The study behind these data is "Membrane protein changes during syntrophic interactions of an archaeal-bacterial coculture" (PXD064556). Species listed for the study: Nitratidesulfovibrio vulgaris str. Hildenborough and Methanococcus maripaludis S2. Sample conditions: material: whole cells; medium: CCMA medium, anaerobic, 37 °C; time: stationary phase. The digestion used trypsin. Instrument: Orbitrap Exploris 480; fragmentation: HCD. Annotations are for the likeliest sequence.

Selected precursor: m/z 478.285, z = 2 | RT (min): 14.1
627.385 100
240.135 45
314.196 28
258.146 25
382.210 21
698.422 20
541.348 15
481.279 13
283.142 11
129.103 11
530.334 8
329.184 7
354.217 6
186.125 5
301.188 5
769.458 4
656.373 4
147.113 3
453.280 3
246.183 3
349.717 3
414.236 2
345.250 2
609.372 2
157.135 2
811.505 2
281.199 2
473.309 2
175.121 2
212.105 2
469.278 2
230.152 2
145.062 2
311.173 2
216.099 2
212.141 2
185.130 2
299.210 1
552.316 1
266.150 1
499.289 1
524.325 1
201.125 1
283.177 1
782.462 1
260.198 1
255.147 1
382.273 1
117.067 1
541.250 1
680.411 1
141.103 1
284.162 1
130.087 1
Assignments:
117.067: a2
129.103: y1-H2O
130.087: y1-NH3
145.062: b2
147.113: y1
157.135: int. LA-CO
185.130: int. LA
201.125: int. SL
212.105: int. PGG
230.152: a3
240.135: b3-H2O
246.183: y2
258.146: b3
283.142: int. APGG
301.188: a4
311.173: b4-H2O
314.196: y7^2
329.184: b4
345.250: y3
349.717: y8^2
382.210: int. PGGAV
469.278: p-H2O^2
473.309: y5
481.279: int. PGGAVV
530.334: y6
627.385: y7
698.422: y8
811.505: y9
Sequences that fit: {"GSLAPGGAVVK": "99%"}
Mods: none
Molecular formula: C42H74N12O13
Calculated monoisotopic mass: 954.5498 Da
Explained intensity: 83%
Bond coverage: 8 of 10
Source protein: Dihydroxy-acid dehydratase (ilvD, Q725Q1)
Organism: Nitratidesulfovibrio vulgaris
Probable co-eluting peptide: GKLDPVIGR, charge 2, m/z 477.79; its peaks: y1 175.121, b2 186.125, b3 299.210, b4 414.236, y5 541.348, y6 656.373, y7 769.458